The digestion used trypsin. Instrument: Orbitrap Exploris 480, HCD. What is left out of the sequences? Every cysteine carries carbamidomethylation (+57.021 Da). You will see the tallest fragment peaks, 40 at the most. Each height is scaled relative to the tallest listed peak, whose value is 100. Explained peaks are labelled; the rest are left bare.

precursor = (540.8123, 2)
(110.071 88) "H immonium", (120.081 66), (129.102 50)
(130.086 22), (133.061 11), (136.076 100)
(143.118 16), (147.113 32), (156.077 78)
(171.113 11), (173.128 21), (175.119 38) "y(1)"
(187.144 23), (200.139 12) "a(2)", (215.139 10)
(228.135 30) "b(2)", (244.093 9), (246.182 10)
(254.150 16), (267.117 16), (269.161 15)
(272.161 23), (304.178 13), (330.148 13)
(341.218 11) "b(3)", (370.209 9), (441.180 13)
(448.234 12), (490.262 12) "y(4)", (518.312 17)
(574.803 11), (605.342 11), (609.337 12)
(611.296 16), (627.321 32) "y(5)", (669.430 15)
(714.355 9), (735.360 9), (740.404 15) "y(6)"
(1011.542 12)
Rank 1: INLIHSLDR
Est. probability: 0.99
Mods: none
Theoretical neutral mass: 1079.6087 Da
Precursor mass error: +1.2 ppm
Explained intensity: 25%
Bonds covered: 5 of 8
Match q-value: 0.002
Neutral mass: 1079.610 Da
Order not shown by the fragments: I1-N2, S6-D8